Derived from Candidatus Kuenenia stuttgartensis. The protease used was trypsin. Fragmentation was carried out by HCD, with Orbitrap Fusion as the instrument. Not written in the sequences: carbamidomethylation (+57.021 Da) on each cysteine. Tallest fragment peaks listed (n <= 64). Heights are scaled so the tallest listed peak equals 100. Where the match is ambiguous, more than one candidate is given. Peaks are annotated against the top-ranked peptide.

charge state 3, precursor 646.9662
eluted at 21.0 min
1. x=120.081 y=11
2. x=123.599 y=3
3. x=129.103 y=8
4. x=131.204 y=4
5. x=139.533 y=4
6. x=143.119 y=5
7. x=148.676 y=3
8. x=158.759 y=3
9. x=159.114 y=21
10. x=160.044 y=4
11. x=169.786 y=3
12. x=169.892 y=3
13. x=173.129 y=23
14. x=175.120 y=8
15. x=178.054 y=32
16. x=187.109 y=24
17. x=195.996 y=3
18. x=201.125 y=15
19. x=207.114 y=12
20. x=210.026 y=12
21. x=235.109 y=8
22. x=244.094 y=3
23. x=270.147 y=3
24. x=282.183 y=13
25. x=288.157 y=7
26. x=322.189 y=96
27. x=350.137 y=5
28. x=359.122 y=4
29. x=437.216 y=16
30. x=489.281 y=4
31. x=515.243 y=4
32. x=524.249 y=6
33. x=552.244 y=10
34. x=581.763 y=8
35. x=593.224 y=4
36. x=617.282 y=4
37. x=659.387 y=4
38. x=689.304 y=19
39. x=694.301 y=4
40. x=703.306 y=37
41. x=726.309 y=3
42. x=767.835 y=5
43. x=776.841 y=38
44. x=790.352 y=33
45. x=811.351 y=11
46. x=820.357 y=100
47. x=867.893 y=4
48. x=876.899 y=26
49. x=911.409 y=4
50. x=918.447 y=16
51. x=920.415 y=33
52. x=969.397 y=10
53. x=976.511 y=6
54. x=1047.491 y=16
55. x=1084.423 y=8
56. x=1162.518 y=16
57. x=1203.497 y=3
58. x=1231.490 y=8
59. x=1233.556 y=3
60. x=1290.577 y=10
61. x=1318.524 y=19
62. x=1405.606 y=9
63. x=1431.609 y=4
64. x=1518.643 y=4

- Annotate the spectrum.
  175.120 y1, 322.189 y2, 437.216 y3, 552.244 y4, 689.304 y5, 790.352 y6, 918.447 y7, 1047.491 y8, 524.249 y8^2, 1162.518 y9, 581.763 y9^2, 1233.556 y10, 617.282 y10^2, 1290.577 y11, 1405.606 y12, 703.306 y12^2, 776.841 y13^2, 820.357 y14^2, 876.899 y15^2, 920.415 y16^2, 187.109 b2, 515.243 y8-H2O^2, 694.301 y12-H2O^2, 767.835 y13-H2O^2, 811.351 y14-H2O^2, 867.893 y15-H2O^2, 911.409 y16-H2O^2, 282.183 b3-H2O, 159.114 a2, 173.129 internal SI-CO, 201.125 internal SI, 207.114 internal SF-CO, 235.109 internal SF, 244.094 internal DGA, 270.147 internal SIS-H2O, 288.157 internal SIS, 350.137 internal SFD, 359.122 internal DGAD, 120.081 imm(F)

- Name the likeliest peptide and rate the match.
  {"VSISFDGADEKTHDDFR": "firm"}